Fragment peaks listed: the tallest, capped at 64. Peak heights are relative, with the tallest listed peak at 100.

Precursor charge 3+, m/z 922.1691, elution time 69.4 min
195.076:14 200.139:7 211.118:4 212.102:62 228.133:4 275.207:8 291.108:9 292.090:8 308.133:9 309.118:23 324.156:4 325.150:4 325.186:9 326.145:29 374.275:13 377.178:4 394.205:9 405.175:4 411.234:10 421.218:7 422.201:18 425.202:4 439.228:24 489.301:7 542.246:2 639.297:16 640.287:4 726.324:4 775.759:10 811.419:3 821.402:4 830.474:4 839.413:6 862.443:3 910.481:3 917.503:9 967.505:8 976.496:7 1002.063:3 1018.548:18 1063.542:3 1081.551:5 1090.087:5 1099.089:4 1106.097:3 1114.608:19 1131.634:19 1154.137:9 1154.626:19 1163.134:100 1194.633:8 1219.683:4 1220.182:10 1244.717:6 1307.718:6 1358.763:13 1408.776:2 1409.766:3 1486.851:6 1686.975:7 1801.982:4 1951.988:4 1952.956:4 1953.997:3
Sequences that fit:
* NPNLPPETVDSLKNILTSNNIDVKK at M+1 | 90%
Formula: C120H203N33O41; Calculated monoisotopic mass: 2762.4814 Da; Intensity explained: 81%; Neutral mass: 2763.485 Da (M+1 peak)
Assignments:
1163.134,y21++
212.102,b2
326.145,b3
439.228,b4
309.118,b3-NH3
1131.634,y10
1154.626,y21-NH3++
1114.608,y20++
1018.548,y9
422.201,b4-NH3
639.297,int. PPETVD
195.076,b2-NH3
374.275,y3
1358.763,y12
1220.182,y22++ M+1
411.234,a4
1154.137,y21-H2O++
308.133,b3-H2O
917.503,y8
325.186,int. PNL
275.207,y2
967.505,b18++
1686.975,y15
421.218,b4-H2O
200.139,int. NL-CO
489.301,y4
1244.717,y11
1486.851,y13
1081.551,b20++
1219.683,y22++
324.156,int. PPE
830.474,y7
228.133,int. NL
1801.982,y16
425.202,int. PPET
1106.097,y20-NH3++
542.246,int. PETVD

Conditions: Organism: Homo sapiens. The sample: material: urine; method: MStern blot, Q Exactive, 75 min gradient, DDA. Proteins were subjected to digestion with trypsin. The experiment used HCD for fragmentation.